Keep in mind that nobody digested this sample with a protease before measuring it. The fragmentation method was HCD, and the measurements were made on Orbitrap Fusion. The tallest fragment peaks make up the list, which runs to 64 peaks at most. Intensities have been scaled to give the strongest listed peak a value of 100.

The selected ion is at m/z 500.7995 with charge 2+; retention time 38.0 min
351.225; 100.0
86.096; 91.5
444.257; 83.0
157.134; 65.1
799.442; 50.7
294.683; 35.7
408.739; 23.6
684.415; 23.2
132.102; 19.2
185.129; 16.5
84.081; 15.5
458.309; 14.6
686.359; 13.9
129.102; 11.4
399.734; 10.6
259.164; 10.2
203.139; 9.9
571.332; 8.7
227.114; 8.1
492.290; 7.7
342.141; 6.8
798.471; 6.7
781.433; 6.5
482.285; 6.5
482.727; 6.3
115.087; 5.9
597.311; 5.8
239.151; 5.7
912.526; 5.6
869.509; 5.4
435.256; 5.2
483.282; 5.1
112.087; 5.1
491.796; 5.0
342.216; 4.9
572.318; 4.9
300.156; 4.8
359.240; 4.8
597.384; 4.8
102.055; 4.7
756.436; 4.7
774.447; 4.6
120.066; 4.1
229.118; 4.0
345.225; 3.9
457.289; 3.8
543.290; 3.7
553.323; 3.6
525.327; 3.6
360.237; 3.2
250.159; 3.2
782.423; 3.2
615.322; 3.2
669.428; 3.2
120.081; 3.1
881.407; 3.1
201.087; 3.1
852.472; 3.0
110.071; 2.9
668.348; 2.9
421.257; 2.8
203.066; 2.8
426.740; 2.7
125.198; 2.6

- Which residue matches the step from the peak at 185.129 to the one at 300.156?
  Gap 115.027: aspartate (D), residue mass 115.027.

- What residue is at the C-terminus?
  L/I (leucine or isoleucine).

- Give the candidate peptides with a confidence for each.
  ALDSRVRAL, almost certain

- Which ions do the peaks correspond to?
  351.23 -> y6 2+; 86.10 -> imm. L/I; 157.13 -> a2; 799.44 -> y7-NH3; 408.74 -> y7 2+; 684.42 -> y6-NH3; 132.10 -> y1; 185.13 -> b2; 458.31 -> y4; 399.73 -> b7 2+; 203.14 -> y2; 492.29 -> precursor-NH3 2+; 781.43 -> b7-NH3; 912.53 -> y8-NH3; 435.26 -> b8 2+; 112.09 -> imm. R-NH3; 491.80 -> precursor-H2O 2+; 342.22 -> y3-NH3; 300.16 -> b3; 359.24 -> y3; 597.38 -> y5-NH3; 229.12 -> int LD; 543.29 -> b5; 852.47 -> b8-NH3; 203.07 -> int DS; 426.74 -> b8-NH3 2+

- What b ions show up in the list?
  b2, b3, b5, b7 and b8.

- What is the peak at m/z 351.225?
  The ion observed at m/z 351.225 is y6 2+. It represents the last 6 residues (SRVRAL), charge 2+.